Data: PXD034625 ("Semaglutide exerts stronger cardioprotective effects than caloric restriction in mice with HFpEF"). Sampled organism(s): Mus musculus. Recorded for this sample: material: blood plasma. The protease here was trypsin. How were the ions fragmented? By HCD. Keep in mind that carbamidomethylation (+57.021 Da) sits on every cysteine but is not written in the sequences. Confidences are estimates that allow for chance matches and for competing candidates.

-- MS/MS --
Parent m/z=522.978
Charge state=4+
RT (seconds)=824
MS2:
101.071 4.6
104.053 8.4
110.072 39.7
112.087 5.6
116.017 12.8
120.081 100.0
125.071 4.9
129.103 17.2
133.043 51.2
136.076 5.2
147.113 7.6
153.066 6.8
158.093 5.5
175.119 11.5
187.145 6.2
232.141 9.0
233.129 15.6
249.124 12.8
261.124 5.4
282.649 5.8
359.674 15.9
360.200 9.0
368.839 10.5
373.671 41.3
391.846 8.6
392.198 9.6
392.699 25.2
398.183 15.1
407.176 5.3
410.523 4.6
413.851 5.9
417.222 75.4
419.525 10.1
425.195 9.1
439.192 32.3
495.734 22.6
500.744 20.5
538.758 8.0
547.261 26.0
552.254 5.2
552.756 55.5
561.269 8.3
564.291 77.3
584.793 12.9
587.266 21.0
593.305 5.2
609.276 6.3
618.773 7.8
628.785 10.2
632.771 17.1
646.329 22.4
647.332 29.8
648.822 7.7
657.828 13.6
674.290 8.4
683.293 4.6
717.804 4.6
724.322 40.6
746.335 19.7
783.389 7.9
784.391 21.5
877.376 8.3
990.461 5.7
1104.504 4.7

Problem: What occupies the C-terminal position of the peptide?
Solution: Residue: arginine (R).

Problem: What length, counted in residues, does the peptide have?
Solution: 17 residues in total.

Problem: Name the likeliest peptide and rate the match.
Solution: RHEEGHMLNCTCFGQGR - 99%

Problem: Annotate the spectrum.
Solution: 101.071 imm Q, 104.053 imm M, 110.072 imm H, 112.087 imm R-NH3, 120.081 imm F, 133.043 imm C(cam), 158.093 y1-NH3, 175.119 y1, 232.141 y2, 282.649 y5^2+, 360.200 y3, 368.839 b9^3+, 373.671 b6^2+, 417.222 y4, 439.192 b7^2+, 495.734 b8^2+, 547.261 y5-NH3, 552.254 b4, 552.756 b9^2+, 564.291 y5, 609.276 b5, 632.771 b10^2+, 674.290 b11-H2O^2+, 683.293 b11^2+, 724.322 y6, 746.335 b6, 877.376 b7, 990.461 b8, 1104.504 b9

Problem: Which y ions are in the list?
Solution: y1, y2, y3, y4, y5 and y6.

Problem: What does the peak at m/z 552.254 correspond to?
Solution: m/z 552.254 is assigned as b4, that is, the first 4 residues (RHEE), charge 1+.

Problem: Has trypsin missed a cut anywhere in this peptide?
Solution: The peptide has 1, after R1.